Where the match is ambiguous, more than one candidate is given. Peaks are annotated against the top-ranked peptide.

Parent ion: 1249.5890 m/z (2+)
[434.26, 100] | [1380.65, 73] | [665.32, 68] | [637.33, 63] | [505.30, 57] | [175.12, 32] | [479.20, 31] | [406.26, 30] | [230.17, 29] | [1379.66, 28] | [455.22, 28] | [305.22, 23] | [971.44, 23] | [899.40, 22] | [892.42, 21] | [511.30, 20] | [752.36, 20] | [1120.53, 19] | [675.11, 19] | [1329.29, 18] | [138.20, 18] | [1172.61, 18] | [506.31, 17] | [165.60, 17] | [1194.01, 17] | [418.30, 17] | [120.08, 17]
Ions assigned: 175.12 (y1 +R), 479.20 (y4 +SC[+57.0215]G), 899.40 (y8), 1379.66 (y12), 434.26 (b1 +[+304.2071]-E), 505.30 (b2 +A), 665.32 (b3 +C[+57.0215]), 406.26 (a1), 637.33 (a3), 120.08 (imm. F)
Best hit: [+304.2071]-EAC[+57.0215]PELDYFVAFSSVSC[+57.0215]GR - fairly high
Chemical formula: C103[13C]7H165N25[15N]2O35S2 | Monoisotopic mass: 2497.1578 Da | Explained intensity: 53% | Bonds covered: 7 of 18 | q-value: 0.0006 | Taxon: Mus musculus | Neutral mass: 2497.163 Da | Stretches of unproven order: P4-D7, Y8-A11, F12-V15, S16-G18

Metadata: Derived from Mus musculus. Sample details: material: medial prefrontal cortex. The digestion used trypsin. MS instrument: Orbitrap Fusion Lumos.